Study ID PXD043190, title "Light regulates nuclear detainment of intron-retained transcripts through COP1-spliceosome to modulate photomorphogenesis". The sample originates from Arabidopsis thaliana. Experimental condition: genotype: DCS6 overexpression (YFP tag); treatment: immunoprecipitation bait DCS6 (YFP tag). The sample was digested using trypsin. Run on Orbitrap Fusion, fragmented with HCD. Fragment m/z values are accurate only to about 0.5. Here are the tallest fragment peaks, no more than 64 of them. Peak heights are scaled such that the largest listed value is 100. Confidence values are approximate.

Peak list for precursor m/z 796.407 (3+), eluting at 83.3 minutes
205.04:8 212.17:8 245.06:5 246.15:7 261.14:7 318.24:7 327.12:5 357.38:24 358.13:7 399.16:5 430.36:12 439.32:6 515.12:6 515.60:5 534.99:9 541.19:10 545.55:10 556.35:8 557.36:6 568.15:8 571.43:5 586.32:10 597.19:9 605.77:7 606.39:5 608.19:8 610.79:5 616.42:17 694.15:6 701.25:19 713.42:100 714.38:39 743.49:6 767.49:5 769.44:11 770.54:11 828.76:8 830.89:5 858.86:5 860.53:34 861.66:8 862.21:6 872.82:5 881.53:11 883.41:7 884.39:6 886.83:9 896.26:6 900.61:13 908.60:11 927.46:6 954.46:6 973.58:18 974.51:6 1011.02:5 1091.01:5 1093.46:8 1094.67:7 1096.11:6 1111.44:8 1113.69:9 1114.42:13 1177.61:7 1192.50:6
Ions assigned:
mz,ion
246.15,y2+
357.38,y7++
430.36,y4+
545.55,y5+
556.35,b10++
616.42,y6+
713.42,y7+
714.38,y7+ iso1
767.49,b7-H2O+
860.53,y8+
861.66,y8+ iso1
886.83,b16++
900.61,b8+
973.58,y9+
974.51,y9+ iso1
1177.61,y11+
Top hit: QAPFLLDDPNVGM[Oxidation]LFPADAIAR
Estimated confidence: 75%
Also possible: QAPFLLDDPNVGM[Oxidation]IFPADAIAR [25%]
I/L variants: identical fragment masses.
Observed mass: 2386.199 Da